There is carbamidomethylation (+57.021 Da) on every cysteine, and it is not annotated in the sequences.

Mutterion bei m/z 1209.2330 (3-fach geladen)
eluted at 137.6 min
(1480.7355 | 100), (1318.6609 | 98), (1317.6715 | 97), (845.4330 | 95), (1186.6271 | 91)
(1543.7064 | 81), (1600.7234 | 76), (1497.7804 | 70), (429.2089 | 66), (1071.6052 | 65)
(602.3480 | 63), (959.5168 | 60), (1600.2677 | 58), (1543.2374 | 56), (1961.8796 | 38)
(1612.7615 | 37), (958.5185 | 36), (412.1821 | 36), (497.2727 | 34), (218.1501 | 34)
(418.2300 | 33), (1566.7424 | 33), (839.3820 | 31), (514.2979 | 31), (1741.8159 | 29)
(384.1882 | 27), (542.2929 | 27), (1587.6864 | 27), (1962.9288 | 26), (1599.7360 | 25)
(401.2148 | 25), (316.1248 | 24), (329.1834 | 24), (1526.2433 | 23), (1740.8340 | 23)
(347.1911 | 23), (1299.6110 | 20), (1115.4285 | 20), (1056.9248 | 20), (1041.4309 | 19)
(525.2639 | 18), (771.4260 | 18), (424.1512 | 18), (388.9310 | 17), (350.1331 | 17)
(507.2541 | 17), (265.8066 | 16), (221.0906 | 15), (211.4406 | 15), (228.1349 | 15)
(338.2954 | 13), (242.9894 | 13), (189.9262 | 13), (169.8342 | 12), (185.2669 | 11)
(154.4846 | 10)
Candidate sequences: {"GSGNILGEEQSGHVNSVGYEMYMDLLNEALAEAK": 0.90}
Theoretical neutral mass: 3624.6712 Da; Matched intensity: 48%; Backbone bonds with an ion: 13 of 33; Protein: Transcription-repair-coupling factor (mfd, Q6MGN1); Position in protein: 988-1021; Order taken from the database: G1-N4, G7-M21, N27-E28, A29-L30, A33-K34
Annotation:
218.1501 → y(2)
221.0906 → int(GY)
228.1349 → int(NI)
316.1248 → b(4)
329.1834 → y(3)-H2O
347.1911 → y(3)
350.1331 → int(GYE)
401.2148 → a(5)
412.1821 → b(5)-NH3
418.2300 → y(4)
424.1512 → int(YEM)
429.2089 → b(5)
514.2979 → a(6)
525.2639 → b(6)-NH3
542.2929 → b(6)
602.3480 → y(6)
839.3820 → b(9)-H2O
845.4330 → y(8)
958.5185 → y(9)
1071.6052 → y(10)
1186.6271 → y(11)
1317.6715 → y(12)
1480.7355 → y(13)

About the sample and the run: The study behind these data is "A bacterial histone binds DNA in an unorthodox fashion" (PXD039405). Sample conditions: organism: Bdellovibrio bacteriovorus; material: cells; extract: whole cell extract; method: Q Exactive, HCD, 120 min gradient. Enzyme: trypsin. Fragmentation: HCD.